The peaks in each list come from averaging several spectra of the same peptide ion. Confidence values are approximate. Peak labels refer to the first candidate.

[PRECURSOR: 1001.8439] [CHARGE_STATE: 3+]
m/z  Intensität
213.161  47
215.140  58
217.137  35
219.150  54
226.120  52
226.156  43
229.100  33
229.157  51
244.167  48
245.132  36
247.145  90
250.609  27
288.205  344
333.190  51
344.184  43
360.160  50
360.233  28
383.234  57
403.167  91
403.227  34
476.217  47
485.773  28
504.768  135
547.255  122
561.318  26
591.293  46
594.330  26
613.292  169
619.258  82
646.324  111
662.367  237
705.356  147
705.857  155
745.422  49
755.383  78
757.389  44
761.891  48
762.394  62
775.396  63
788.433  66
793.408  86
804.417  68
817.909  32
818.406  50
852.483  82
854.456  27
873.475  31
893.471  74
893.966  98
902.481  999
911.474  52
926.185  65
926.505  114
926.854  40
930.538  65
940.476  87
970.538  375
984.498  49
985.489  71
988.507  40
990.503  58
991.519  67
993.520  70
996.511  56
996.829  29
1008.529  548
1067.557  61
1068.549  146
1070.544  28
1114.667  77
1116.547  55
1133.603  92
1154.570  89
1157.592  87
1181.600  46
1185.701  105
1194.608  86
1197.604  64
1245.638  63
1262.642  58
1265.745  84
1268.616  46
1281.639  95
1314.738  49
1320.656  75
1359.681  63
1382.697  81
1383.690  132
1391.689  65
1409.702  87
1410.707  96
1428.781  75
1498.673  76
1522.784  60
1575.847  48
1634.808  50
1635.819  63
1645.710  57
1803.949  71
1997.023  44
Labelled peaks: [(288.205, "y2"), (403.227, "y3"), (755.383, "y7"), (854.456, "y8"), (911.474, "y9"), (1008.529, "y10"), (504.768, "y10 2+"), (1194.608, "y11"), (1281.639, "y12"), (1382.697, "y13"), (940.476, "y25 3+"), (1181.600, "b10"), (591.293, "b10 2+"), (1409.702, "b12"), (705.356, "b12 2+"), (1522.784, "b13"), (761.891, "b13 2+"), (893.471, "y9-H2O"), (1391.689, "b12-H2O"), (705.857, "b12 2+ M+1"), (762.394, "b13 2+ M+1"), (1383.690, "y13 M+1"), (1410.707, "b12 M+1")]
Putative IDs:
* ALPDEERQEIIDIVTSWPGVSGAHDLR	probable
PTMs: none
Molecular formula: C131H207N37O44
Calculated monoisotopic mass: 3002.5098 Da

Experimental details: The sample under study is from Escherichia coli. For these spectra the fragmentation method was HCD.